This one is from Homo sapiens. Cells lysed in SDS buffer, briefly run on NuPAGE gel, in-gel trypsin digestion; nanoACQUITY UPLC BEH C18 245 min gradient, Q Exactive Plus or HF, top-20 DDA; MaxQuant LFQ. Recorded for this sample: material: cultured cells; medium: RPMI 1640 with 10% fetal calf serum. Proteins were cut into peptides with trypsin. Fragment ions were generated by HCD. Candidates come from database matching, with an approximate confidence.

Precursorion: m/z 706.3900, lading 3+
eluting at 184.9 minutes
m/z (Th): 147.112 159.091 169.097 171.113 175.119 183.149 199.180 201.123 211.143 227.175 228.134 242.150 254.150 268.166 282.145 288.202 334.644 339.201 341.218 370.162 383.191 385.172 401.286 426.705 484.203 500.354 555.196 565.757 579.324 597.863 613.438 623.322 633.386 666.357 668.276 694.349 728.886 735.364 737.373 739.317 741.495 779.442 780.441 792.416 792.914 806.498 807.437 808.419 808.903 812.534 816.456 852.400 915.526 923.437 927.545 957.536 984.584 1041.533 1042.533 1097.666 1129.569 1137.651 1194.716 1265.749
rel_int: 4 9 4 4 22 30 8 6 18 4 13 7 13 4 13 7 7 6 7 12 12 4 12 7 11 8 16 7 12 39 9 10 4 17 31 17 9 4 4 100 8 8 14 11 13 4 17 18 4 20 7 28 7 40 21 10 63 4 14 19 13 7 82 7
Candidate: HC[+57.0215]AADLALAPLGDAQLVLLR
Estimated confidence: almost certain
Chemical formula: C93H157N27O27S
Theoretical neutral mass: 2116.1463 Da
Mass error: +0.9 ppm
Explained intensity: 66%
Bond coverage: 14 of 19
From protein: Peptidyl-tRNA hydrolase (PTRH1, Q86Y79)
Organism: Homo sapiens
Precursor neutral mass: 2116.148 Da
Order not fixed by the main ion series: H1-D5, G12-D13
Fragment assignments: {"739.317": "b7", "1194.716": "y11", "984.584": "y9", "923.437": "b9", "597.863": "y11²⁺", "668.276": "b6", "183.149": "int. PL-CO", "852.400": "b8", "175.119": "y1", "812.534": "y7", "1097.666": "y10", "211.143": "int. PL", "555.196": "b5", "370.162": "b7²⁺", "383.191": "int. PLGD", "401.286": "y3", "613.438": "y5", "199.180": "int. LL-CO", "741.495": "y6", "500.354": "y4", "341.218": "int. QLV", "1265.749": "y12", "426.705": "b8²⁺", "334.644": "b6²⁺", "242.150": "int. QL", "288.202": "y2", "339.201": "int. APLG", "633.386": "y12²⁺", "227.175": "int. LL", "171.113": "int. LG", "268.166": "int. PLG", "169.097": "int. AP"}